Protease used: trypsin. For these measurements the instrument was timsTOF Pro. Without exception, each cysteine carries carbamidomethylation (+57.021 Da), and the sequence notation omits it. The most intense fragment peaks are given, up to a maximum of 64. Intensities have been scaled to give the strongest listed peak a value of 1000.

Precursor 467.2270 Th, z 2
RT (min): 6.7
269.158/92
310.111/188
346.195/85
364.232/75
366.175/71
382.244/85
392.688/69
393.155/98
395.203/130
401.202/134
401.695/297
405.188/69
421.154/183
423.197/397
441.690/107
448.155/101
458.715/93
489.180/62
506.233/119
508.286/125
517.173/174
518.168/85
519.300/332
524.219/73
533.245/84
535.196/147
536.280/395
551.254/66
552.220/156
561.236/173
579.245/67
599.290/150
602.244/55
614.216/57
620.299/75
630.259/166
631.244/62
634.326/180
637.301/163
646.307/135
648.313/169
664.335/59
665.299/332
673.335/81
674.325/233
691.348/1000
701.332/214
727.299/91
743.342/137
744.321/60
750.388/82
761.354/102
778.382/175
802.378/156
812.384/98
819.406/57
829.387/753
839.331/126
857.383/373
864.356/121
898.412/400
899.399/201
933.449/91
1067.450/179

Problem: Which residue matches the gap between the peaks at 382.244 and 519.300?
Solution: Subtraction gives 137.056, which matches the residue mass of histidine (H) (137.059).

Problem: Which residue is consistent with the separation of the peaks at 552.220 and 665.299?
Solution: Between the peaks lies a gap of 113.079, matching leucine or isoleucine (L/I), for which the residue mass is 113.084.

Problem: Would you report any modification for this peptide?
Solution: No, there is none to report.

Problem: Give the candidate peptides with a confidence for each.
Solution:
* NQGDHLLH - very high

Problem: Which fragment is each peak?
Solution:
269.158,y2
310.111,internal-GDH
364.232,y3-H2O
366.175,internal-DHL
382.244,y3
401.202,y7-H2O^2
401.695,y7-NH3^2
423.197,internal-GDHL
458.715,precursor-NH3^2
519.300,y4
524.219,a5
535.196,b5-NH3
552.220,b5
634.326,y5
637.301,a6
665.299,b6
673.335,y6-H2O
691.348,y6
750.388,a7
761.354,b7-NH3
778.382,b7
802.378,y7-NH3
819.406,y7
933.449,precursor